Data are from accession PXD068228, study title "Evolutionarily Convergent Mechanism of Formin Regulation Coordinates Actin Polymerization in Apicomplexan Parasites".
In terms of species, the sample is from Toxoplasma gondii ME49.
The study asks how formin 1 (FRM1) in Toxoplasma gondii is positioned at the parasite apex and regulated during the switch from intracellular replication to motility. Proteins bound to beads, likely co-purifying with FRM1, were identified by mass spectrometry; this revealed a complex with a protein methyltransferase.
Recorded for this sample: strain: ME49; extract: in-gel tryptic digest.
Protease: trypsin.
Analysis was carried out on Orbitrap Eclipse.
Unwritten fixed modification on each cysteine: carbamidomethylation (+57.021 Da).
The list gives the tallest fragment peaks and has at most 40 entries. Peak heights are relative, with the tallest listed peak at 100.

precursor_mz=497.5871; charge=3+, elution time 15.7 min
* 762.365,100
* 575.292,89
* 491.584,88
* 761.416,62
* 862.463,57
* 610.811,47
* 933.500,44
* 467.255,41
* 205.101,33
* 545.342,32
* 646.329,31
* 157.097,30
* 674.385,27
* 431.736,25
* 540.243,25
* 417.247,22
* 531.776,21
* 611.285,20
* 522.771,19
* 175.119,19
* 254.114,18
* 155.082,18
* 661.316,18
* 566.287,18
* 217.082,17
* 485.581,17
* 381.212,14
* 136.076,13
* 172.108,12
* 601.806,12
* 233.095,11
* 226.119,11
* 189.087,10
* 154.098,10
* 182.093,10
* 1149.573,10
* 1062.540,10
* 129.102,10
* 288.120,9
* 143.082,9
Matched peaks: 143.082: internal-AA, 172.108: a2, 175.119: y1, 182.093: b2-H2O, 189.087: internal-TS, 217.082: internal-SE, 254.114: b3-NH3, 288.120: internal-ASE, 381.212: y6^2+, 417.247: y3, 431.736: y7^2+, 467.255: y8^2+, 491.584: parent-H2O^3+, 522.771: y9-H2O^2+, 531.776: y9^2+, 540.243: b6-H2O, 545.342: y4, 566.287: y10-H2O^2+, 575.292: y10^2+, 601.806: y11-H2O^2+, 610.811: y11^2+, 611.285: b7-H2O, 646.329: y12^2+, 674.385: y5, 761.416: y6, 862.463: y7, 933.500: y8, 1062.540: y9, 1149.573: y10
Peptide call: QAAASEATSEKLER
Chance of being right: 0.99
Modifications: none
Theoretical neutral mass: 1489.7372 Da
Precursor mass error: +1.5 ppm
Explained intensity: 75%
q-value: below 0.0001
Species: Toxoplasma gondii
Observed mass: 1489.739 Da